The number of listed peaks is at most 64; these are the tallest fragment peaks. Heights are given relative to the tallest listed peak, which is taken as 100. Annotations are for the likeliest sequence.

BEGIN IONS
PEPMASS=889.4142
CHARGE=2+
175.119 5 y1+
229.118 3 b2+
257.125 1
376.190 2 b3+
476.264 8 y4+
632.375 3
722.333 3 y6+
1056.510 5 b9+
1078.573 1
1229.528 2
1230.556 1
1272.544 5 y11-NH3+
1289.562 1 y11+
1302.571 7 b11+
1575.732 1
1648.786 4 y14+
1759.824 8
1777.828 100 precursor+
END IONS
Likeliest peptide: EVFIPVFSDMDVAMR and a sodium ion in place of a proton (+21.982 Da), position not fixed by the fragments (90%)
From protein: ATP-citrate synthase (LOC113505697, A0A7E5WTZ2); Organism: Trichoplusia ni; Neutral mass: 1776.814 Da

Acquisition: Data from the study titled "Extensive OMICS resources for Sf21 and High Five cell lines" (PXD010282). Species in the dataset: Spodoptera frugiperda and Trichoplusia ni. The sample: strain: High Five; material: cells; extract: tryptic peptides, high pH reversed-phase prefractionated; method: MaxQuant Andromeda peak list, HCD FTMS. Digestion protease: trypsin. Processing: isotope clusters collapsed and converted to charge 1; other peaks left as measured.